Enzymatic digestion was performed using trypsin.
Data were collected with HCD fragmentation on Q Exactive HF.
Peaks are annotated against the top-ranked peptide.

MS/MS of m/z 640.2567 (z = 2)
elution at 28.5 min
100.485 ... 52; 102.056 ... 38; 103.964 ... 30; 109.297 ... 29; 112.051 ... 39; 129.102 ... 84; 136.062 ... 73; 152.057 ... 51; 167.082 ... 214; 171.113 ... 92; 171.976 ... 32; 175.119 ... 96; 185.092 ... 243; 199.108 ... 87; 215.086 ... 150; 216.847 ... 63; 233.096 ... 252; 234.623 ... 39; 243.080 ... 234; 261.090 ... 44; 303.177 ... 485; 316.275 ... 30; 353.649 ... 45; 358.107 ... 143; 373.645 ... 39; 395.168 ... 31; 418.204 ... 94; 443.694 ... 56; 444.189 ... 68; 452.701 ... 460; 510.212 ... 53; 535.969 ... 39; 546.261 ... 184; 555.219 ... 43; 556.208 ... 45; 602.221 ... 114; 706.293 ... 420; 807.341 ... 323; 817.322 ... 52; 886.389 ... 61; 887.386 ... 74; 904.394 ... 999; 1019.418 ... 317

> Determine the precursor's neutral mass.
The neutral mass is 1278.499 Da, from (m/z − 1.00728) × 2.

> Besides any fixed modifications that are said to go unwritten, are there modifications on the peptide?
Yes, carbamidomethylation on C6.

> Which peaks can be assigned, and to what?
m/z 904.394: y7
m/z 303.177: y2
m/z 452.701: y7(2+)
m/z 706.293: y5
m/z 807.341: y6
m/z 1019.418: y8
m/z 233.096: a2
m/z 243.080: b2-18
m/z 546.261: y4
m/z 358.107: b3-18
m/z 602.221: int PTC[Carbamidomethyl]QD
m/z 175.119: y1
m/z 418.204: y3
m/z 171.113: int PT-28
m/z 199.108: int PT
m/z 444.189: y7-17(2+)
m/z 886.389: y7-18
m/z 443.694: y7-18(2+)
m/z 510.212: y8(2+)
m/z 556.208: b5-18
m/z 353.649: y5(2+)
m/z 261.090: b2
m/z 102.056: a1
m/z 395.168: y6-18(2+)

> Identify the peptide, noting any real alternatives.
EMDPTC[Carbamidomethyl]QDQR, probability 0.99

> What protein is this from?
Beta-galactosidase (PBR_1223, D8DV23), residues 800 to 809.

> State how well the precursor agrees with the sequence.
The mass error is +1.5 ppm, as the calculated m/z is 640.2557.

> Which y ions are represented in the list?
y1, y2, y3, y4, y5, y6, y7 and y8.

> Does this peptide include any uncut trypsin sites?
Missed sites: 0.